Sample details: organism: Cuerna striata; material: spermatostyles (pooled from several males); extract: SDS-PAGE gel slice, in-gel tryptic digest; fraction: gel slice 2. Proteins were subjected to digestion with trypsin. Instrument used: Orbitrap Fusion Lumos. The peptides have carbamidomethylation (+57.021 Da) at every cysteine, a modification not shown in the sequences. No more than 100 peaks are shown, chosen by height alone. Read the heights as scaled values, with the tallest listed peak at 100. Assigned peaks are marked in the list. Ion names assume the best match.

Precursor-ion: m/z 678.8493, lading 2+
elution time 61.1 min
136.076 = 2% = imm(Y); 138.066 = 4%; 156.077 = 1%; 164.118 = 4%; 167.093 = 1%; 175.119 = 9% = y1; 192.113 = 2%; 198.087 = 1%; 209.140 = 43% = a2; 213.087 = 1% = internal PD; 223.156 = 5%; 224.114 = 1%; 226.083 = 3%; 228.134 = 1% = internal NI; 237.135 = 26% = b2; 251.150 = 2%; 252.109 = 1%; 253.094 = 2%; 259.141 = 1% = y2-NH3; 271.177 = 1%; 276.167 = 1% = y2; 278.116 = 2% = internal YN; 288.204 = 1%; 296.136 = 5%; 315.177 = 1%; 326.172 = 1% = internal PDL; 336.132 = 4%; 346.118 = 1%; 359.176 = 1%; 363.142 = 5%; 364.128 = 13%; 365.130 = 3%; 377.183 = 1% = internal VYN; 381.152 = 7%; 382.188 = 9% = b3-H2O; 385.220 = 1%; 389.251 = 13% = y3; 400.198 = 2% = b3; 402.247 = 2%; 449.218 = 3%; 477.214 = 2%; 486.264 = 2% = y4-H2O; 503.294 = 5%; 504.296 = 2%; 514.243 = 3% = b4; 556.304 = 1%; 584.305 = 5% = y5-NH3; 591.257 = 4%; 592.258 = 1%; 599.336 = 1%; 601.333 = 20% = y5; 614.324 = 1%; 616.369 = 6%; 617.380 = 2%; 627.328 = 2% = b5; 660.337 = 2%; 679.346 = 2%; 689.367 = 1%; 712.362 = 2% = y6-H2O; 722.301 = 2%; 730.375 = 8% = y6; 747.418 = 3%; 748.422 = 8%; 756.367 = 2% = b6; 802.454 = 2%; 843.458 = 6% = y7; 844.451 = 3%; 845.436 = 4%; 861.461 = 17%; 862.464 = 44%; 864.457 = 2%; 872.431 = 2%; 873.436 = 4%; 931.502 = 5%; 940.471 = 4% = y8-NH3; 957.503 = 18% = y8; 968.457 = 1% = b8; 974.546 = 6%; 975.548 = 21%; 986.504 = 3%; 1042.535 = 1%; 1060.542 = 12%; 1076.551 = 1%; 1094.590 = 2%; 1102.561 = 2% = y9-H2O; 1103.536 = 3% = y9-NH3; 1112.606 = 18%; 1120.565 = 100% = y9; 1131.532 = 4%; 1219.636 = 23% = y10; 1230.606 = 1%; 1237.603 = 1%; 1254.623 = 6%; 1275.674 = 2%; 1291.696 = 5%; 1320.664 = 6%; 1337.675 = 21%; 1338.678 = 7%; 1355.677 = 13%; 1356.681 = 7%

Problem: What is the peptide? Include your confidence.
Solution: HVYNIEPDLTR
Estimated probability: 99%
Other candidates: -
Likely interfering peptide: QDHINMITNLR, charge 2, m/z 677.85; its peaks: 288.204: y2; 381.152: b3; 402.247: y3; 503.294: y4; 747.418: y6; 861.461: y7; 974.546: y8